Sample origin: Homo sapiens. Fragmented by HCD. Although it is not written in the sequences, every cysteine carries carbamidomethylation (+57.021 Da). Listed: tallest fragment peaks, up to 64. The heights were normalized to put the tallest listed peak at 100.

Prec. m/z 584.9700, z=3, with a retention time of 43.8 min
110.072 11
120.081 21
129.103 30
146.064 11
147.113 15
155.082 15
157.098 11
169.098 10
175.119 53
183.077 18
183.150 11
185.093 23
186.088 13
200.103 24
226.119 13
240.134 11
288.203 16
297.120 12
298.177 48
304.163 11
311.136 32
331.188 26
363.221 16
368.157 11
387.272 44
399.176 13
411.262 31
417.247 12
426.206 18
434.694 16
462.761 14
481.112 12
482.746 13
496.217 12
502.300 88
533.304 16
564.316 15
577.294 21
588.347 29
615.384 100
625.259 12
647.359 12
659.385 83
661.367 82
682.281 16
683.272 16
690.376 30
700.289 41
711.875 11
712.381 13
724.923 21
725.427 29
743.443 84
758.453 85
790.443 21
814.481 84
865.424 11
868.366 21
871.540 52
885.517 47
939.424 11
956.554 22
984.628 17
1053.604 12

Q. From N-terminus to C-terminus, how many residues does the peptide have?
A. Peptide length = 17 residues.

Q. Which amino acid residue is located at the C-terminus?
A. R (arginine).

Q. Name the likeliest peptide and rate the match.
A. EAQGQEGPAAAQLDVLR
Conf.: confident, 99%
Other contenders: none

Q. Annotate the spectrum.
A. y1 = 175.12; y2 = 288.20; y3 = 387.27; y4 = 502.30; y5 = 615.38; y6 = 743.44; y7 = 814.48; y8 = 885.52; y9 = 956.55; y10 = 1053.60; b7 = 700.29; b10 = 939.42; y6-H2O = 725.43; y6-H2O^2 = 363.22; b2-H2O = 183.08; b3-H2O = 311.14; b4-H2O = 368.16; b5-H2O = 496.22; b6-H2O = 625.26; b7-H2O = 682.28; internal-GP = 155.08; internal-PA = 169.10; internal-QG = 186.09; internal-AQ = 200.10; internal-GPA = 226.12; internal-PAA = 240.13